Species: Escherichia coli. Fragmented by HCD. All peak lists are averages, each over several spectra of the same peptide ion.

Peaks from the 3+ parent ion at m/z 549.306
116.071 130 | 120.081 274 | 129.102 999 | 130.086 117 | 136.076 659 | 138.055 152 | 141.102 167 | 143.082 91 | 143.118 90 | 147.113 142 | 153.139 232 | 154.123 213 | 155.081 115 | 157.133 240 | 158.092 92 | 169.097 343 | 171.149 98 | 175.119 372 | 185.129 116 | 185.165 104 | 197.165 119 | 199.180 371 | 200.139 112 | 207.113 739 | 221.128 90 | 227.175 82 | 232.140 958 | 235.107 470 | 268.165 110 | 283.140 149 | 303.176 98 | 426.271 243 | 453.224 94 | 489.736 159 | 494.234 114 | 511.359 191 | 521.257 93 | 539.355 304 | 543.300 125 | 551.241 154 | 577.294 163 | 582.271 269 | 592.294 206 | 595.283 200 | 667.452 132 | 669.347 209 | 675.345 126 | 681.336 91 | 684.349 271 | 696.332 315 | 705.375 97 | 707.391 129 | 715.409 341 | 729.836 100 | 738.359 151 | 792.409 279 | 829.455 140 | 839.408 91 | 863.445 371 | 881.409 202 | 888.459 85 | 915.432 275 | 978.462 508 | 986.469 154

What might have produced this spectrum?
KLNIK[+71.0371]PGQTTFDGR
Reliability: 99%

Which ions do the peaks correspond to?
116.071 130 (unassigned) | 120.081 274 (immonium F) | 129.102 999 (unassigned) | 130.086 117 (unassigned) | 136.076 659 (unassigned) | 138.055 152 (unassigned) | 141.102 167 (unassigned) | 143.082 91 (unassigned) | 143.118 90 (unassigned) | 147.113 142 (unassigned) | 153.139 232 (unassigned) | 154.123 213 (unassigned) | 155.081 115 (unassigned) | 157.133 240 (unassigned) | 158.092 92 (y1-NH3) | 169.097 343 (unassigned) | 171.149 98 (unassigned) | 175.119 372 (y1) | 185.129 116 (unassigned) | 185.165 104 (unassigned) | 197.165 119 (unassigned) | 199.180 371 (unassigned) | 200.139 112 (unassigned) | 207.113 739 (unassigned) | 221.128 90 (unassigned) | 227.175 82 (unassigned) | 232.140 958 (y2) | 235.107 470 (unassigned) | 268.165 110 (unassigned) | 283.140 149 (internal-PGQ) | 303.176 98 (unassigned) | 426.271 243 (unassigned) | 453.224 94 (unassigned) | 489.736 159 (y9^2) | 494.234 114 (y4) | 511.359 191 (unassigned) | 521.257 93 (unassigned) | 539.355 304 (unassigned) | 543.300 125 (prec-H2O^3) | 551.241 154 (unassigned) | 577.294 163 (unassigned) | 582.271 269 (unassigned) | 592.294 206 (unassigned) | 595.283 200 (y5) | 667.452 132 (unassigned) | 669.347 209 (unassigned) | 675.345 126 (unassigned) | 681.336 91 (unassigned) | 684.349 271 (unassigned) | 696.332 315 (y6) | 705.375 97 (unassigned) | 707.391 129 (unassigned) | 715.409 341 (unassigned) | 729.836 100 (unassigned) | 738.359 151 (unassigned) | 792.409 279 (unassigned) | 829.455 140 (unassigned) | 839.408 91 (unassigned) | 863.445 371 (unassigned) | 881.409 202 (y8) | 888.459 85 (unassigned) | 915.432 275 (unassigned) | 978.462 508 (y9) | 986.469 154 (unassigned)

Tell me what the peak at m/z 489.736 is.
The ion at m/z 489.736 is y9^2, corresponding to the last 9 residues (PGQTTFDGR), charge 2+.